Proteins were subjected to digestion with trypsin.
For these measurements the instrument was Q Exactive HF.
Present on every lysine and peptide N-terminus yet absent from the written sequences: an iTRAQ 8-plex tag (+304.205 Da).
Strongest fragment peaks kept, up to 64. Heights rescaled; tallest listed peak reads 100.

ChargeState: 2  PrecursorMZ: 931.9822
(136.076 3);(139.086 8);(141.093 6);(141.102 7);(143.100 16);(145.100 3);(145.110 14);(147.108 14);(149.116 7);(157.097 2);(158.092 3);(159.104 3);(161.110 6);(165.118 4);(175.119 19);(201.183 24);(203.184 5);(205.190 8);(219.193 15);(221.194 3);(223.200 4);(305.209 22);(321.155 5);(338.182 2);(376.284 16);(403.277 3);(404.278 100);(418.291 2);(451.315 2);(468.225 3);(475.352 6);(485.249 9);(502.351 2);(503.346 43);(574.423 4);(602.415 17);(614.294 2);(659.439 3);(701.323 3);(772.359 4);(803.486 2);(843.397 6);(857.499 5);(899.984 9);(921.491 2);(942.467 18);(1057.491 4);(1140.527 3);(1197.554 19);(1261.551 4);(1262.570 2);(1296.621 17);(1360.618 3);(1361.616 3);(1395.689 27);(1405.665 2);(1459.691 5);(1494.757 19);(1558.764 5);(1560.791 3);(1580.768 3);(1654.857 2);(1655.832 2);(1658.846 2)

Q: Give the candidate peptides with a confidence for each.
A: VVVGM[Oxidation]DVAASEFYR
Confidence: confident

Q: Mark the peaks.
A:
imm Y	136.076
internal VG	157.097
y1-NH3	158.092
y1	175.119
cleaved tag	305.209
y2-NH3	321.155
y2	338.182
a1	376.284
b1	404.278
y3-NH3	468.225
a2	475.352
y3	485.249
b2	503.346
a3	574.423
b3	602.415
y4	614.294
b4	659.439
y5	701.323
y6	772.359
y7	843.397
b6-CH4SO	857.499
parent-CH4SO²⁺	899.984
b6	921.491
y8	942.467
y9	1057.491
y10-CH4SO	1140.527
y11-CH4SO	1197.554
y11	1261.551
y12-CH4SO	1296.621
y12	1360.618
y12+i	1361.616
y13-CH4SO	1395.689
y13	1459.691

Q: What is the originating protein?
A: phosphopyruvate hydratase (A0A3Q1FKE7), residues 240 to 253; the same sequence is also encoded elsewhere (other genes: 1).